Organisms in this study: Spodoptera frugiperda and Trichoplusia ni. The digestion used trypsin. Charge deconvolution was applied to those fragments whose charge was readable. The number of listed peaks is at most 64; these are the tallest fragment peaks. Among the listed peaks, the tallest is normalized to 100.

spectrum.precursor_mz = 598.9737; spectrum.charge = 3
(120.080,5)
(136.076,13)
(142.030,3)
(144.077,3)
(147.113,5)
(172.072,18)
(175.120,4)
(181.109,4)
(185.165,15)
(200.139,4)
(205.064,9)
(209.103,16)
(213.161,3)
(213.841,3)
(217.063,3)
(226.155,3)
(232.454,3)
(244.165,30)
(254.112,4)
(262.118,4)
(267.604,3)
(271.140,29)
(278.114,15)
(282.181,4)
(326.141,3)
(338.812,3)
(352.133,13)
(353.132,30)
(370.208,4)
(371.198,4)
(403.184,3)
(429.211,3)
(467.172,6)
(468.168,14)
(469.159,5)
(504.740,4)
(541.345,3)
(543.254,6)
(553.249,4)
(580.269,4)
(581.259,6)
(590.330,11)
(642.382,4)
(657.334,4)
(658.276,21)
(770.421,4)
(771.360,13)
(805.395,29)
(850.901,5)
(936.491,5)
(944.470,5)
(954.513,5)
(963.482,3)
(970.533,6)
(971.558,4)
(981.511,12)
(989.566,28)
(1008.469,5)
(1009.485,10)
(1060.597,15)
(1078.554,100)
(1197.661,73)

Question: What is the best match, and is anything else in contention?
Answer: NGVVLSM[+15.9949]PPIIN[+0.9840]GDHSK (very strong)

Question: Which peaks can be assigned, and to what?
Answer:
| m/z | ion |
|---|---|
| 147.113 | y1 |
| 371.198 | y3 |
| 543.254 | y5 |
| 658.276 | y6 |
| 771.360 | y7 |
| 981.511 | y9 |
| 1078.554 | y10 |
| 172.072 | b2 |
| 271.140 | b3 |
| 370.208 | b4 |
| 963.482 | y9-H2O |
| 254.112 | b3-NH3 |
| 144.077 | a2 |

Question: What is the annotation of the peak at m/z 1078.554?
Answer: The m/z 1078.554 peak is y10, meaning the last 10 residues (PPIINGDHSK), charge 1+.